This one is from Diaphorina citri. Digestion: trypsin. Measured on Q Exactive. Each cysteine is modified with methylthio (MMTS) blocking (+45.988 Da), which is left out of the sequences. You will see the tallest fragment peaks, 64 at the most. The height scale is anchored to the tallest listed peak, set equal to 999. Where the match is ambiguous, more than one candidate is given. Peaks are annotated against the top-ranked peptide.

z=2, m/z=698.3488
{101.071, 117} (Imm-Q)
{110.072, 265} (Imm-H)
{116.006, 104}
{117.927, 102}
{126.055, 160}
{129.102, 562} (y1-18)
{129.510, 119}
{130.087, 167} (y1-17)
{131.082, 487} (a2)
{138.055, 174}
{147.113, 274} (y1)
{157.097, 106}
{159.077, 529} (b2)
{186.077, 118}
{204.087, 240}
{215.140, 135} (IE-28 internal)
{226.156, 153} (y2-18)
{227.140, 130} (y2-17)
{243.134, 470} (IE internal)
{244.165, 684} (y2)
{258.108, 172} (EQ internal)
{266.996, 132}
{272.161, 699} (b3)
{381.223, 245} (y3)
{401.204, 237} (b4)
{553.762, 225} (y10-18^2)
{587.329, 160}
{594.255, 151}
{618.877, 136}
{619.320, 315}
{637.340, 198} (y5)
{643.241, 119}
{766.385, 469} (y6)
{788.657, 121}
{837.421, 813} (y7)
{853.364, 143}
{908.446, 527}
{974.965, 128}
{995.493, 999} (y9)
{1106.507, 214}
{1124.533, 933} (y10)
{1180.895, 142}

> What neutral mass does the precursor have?
1394.683 Da, calculated as (m/z − 1.00728) × 2.

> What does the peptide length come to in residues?
The peptide has 13 residues.

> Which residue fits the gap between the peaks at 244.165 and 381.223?
Gap of 137.058 observed, consistent with residue mass 137.059 for histidine (H).

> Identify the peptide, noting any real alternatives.
SAIESAAEQQHPK
Assignment confidence: 99%

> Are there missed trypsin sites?
No site was missed.